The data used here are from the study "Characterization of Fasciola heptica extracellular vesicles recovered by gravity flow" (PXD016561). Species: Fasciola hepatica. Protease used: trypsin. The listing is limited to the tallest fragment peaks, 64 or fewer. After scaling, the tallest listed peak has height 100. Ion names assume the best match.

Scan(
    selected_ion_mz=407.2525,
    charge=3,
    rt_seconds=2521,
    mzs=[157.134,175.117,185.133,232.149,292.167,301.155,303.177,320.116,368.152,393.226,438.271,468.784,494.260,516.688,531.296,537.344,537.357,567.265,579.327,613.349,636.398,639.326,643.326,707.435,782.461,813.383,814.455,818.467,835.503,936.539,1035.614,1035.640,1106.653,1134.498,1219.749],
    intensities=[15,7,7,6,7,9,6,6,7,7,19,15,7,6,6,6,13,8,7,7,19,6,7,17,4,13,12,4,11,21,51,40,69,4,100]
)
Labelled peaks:
438.271 y3 +YKK
537.344 y4 +V
636.398 y5 +V
707.435 y6 +A
835.503 y7 +Q
936.539 y8 +T
468.784 y8^2
1035.614 y9 +V
1106.653 y10 +A
818.467 y7-17
157.134 a2
292.167 YK internal
Best candidate: IAVTQAVVYKK
Conf.: near certain, 99%
Calculated monoisotopic mass: 1218.7336 Da
Matched intensity: 46%
Cleavages seen: 8 of 10
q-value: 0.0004
Species: Fasciola hepatica
Precursor neutral mass: 1218.736 Da